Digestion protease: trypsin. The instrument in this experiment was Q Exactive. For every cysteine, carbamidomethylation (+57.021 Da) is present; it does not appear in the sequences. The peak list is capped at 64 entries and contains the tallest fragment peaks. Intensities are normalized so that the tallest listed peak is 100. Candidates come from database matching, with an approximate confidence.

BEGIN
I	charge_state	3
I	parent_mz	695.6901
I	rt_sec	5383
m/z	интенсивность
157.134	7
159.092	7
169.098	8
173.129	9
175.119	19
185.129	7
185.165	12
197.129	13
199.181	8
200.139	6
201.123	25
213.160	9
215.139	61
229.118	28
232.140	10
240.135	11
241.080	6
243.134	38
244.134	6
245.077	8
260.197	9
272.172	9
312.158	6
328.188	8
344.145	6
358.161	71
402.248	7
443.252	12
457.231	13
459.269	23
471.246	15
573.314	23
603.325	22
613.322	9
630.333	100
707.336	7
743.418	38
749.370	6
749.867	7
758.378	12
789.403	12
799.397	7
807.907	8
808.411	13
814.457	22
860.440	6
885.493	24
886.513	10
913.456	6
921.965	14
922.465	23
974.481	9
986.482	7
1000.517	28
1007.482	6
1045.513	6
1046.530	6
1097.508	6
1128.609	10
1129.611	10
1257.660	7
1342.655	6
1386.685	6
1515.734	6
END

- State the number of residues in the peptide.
  20 residues in total.

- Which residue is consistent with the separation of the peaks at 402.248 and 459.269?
  The gap equals 57.021 and corresponds to glycine (G), which has a residue mass of 57.021.

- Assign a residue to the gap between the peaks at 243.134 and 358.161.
  The gap comes to 115.027. The residue that fits is aspartate (D), residue mass 115.027.

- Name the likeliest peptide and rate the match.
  {"LEDLVEQ[+0.9840]EKDAALGNGGLGR": 0.98}

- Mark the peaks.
  * 630.333 = y7
* 358.161 = b3
* 215.139 = a2
* 243.134 = b2
* 743.418 = y8
* 229.118 = int. DL
* 1000.517 = y11
* 201.123 = int. DL-CO
* 885.493 = y10
* 459.269 = y5
* 922.465 = y18^2 isotope
* 573.314 = y6
* 814.457 = y9
* 175.119 = y1
* 471.246 = b4
* 921.965 = y18^2
* 457.231 = int. EDLV
* 808.411 = y16^2 isotope
* 443.252 = y10^2
* 758.378 = y15^2
* 185.165 = int. LV-CO
* 1129.611 = y12 isotope
* 1128.609 = y12
* 232.140 = y2
* 213.160 = int. LV
* 328.188 = int. DLV
* 245.077 = int. ED
* 807.907 = y16^2
* 1257.660 = y13
* 157.134 = int. AL-CO
* 749.867 = y15-NH3^2
* 185.129 = int. AL
* 402.248 = y4
* 799.397 = y16-NH3^2
* 986.482 = y19^2
* 1342.655 = b12
* 1386.685 = y14
* 749.370 = y15-H2O^2
* 1515.734 = y15
* 913.456 = y18-NH3^2

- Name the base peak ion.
  That peak, m/z 630.333, is y7: the last 7 residues (GNGGLGR), charge 1+.

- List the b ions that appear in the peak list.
  b2, b3, b4 and b12.

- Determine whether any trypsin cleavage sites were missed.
  The missed-cleavage count is 1, with no cut after K9.